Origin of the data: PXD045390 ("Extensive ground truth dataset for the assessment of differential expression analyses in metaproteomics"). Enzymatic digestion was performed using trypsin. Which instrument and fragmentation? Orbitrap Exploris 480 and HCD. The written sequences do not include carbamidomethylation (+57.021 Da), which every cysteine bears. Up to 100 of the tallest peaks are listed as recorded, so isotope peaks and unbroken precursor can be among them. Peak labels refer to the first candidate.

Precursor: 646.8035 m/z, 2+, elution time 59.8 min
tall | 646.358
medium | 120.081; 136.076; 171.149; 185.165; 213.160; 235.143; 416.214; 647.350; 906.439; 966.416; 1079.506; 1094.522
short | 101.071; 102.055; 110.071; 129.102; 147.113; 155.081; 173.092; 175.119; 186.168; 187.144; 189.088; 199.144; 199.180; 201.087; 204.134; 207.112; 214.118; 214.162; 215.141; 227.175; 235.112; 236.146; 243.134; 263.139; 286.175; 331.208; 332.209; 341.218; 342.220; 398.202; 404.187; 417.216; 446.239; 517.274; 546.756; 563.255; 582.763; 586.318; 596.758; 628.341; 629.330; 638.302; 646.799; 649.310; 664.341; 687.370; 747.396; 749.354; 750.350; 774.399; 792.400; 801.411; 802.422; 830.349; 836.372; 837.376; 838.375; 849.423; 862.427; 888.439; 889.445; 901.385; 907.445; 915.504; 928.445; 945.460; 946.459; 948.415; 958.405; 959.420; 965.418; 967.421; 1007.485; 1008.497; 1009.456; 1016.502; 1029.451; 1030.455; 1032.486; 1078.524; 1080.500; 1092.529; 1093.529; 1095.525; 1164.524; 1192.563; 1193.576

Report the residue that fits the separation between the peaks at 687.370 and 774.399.
Spacing 87.029 -> serine (S), residue mass 87.032.

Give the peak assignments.
147.113 [y1], 204.134 [y2], 416.214 [y4], 586.318 [y6], 687.370 [y7], 774.399 [y8], 888.439 [y9], 945.460 [y10], 1092.529 [y11], 201.087 [b2], 129.102 [y1-H2O], 398.202 [y4-H2O], 928.445 [y10-NH3], 173.092 [a2], 102.055 [E immonium], 120.081 [F immonium], 417.216 [y4+i], 889.445 [y9+i], 946.459 [y10+i], 1093.529 [y11+i]

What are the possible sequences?
AEFGNSTGLPDGK
ID confidence: 90%

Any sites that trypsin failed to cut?
Missed cleavages: none.

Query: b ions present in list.
b2.

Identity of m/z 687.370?
m/z 687.370 corresponds to y7, i.e. the last 7 residues (TGLPDGK), charge 1+.